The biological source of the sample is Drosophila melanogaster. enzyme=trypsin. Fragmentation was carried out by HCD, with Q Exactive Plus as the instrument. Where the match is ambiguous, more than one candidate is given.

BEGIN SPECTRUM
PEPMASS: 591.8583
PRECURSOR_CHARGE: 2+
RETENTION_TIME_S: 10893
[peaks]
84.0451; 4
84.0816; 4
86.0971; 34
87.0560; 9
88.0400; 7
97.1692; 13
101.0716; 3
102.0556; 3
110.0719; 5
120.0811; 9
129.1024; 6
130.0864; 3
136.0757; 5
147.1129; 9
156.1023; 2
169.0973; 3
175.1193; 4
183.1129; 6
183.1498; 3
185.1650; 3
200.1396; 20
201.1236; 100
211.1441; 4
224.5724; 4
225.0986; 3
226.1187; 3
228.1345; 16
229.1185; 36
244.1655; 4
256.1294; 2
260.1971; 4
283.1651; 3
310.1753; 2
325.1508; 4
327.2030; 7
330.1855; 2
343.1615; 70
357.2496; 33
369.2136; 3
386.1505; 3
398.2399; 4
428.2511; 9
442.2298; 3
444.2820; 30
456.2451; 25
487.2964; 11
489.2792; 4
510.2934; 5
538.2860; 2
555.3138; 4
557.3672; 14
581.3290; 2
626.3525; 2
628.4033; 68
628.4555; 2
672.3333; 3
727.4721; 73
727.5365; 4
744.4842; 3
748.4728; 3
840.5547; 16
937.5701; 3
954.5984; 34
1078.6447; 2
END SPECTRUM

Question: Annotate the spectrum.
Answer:
147.11  y1+
260.20  y2+
357.25  y3+
444.28  y4+
557.37  y5+
628.40  y6+
727.47  y7+
840.55  y8+
954.60  y9+
229.12  b2+
343.16  b3+
456.25  b4+
555.31  b5+
626.35  b6+
129.10  y1-H2O+
130.09  y1-NH3+
937.57  y9-NH3+
325.15  b3-H2O+
538.29  b5-NH3+
88.04  a1+
201.12  a2+
428.25  a4+
183.15  internal PL-CO
200.14  internal IN-CO
211.14  internal PL
228.13  internal IN
327.20  internal NLV
369.21  internal AISP
398.24  internal NLVA
84.08  immonium K-NH3
86.10  immonium L/I
87.06  immonium N

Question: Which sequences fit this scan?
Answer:
- DINLVAISPLK	0.99

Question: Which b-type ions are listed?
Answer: b2, b3, b4, b5 and b6.

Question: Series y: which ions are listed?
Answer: y1, y2, y3, y4, y5, y6, y7, y8 and y9.

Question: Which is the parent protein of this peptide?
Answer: FI04003p (CG1371-RA, B9EQR0), residues 997 to 1007 (not unique: other genes encoding it, 2).